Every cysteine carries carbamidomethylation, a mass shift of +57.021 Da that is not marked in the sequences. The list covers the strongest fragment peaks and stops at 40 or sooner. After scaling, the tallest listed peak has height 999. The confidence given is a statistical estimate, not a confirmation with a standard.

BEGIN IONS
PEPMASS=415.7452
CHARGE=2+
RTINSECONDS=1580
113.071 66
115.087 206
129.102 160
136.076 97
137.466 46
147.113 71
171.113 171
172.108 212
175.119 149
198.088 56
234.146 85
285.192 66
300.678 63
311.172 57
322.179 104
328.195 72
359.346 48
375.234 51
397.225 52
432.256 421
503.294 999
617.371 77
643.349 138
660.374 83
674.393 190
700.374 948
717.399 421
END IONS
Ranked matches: {"IGR(cit)AGTVR": "very likely, 90%"}
Modified residues: citrullination on R3 | Elemental formula: C34H63N13O11 | Monoisotopic mass: 829.4770 Da | Matched intensity: 71% | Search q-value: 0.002 | Order taken from the database: T6-V7
Peaks accounted for: b2 = 171.113; y1 = 175.119; b3-NH3 = 311.172; y6-NH3^2 = 322.179; b3 = 328.195; y3 = 375.234; y4 = 432.256; y5 = 503.294; y6-NH3 = 643.349; y6 = 660.374; y7-NH3 = 700.374; y7 = 717.399

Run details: The peptides result from digestion with trypsin. Which instrument and fragmentation? Q Exactive and HCD.